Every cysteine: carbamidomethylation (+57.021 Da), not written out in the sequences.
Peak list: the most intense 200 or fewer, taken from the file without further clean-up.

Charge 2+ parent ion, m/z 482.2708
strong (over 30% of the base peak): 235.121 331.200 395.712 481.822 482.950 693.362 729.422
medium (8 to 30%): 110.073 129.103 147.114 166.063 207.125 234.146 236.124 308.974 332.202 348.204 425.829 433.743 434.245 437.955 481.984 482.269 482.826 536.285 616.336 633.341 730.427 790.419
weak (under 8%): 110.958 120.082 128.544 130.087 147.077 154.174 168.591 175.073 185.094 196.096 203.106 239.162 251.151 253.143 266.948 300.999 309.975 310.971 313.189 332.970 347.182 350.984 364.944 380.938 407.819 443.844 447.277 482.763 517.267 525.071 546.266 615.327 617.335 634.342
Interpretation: PHLVADPSK (prob. 0.99)
Formula: C43H70N12O13
Calculated mass: 962.5185 Da
Precursor mass error: +8.8 ppm
Bond coverage: 7 of 8
From protein: Gastrin (GAST, P01350)
Position in protein: 66-74
Organism: Homo sapiens
Order not fixed by the main ion series: A5-D6
Explained peaks: 110.073: imm. H; 129.103: y1-H2O; 130.087: y1-NH3; 147.114: y1; 185.094: int. PS; 207.125: a2; 234.146: y2; 235.121: b2; 236.124: b2 isotope; 251.151: int. HL; 313.189: y3-H2O; 331.200: y3; 332.202: y3 isotope; 348.204: b3; 433.743: y8++; 434.245: y8++ isotope; 447.277: b4; 482.269: precursor++; 517.267: y5; 615.327: b6-H2O; 616.336: y6; 617.335: y6 isotope; 633.341: b6; 634.342: b6 isotope; 729.422: y7; 730.427: y7 isotope

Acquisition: The sample material stems from Homo sapiens. Fragmentation was carried out by HCD.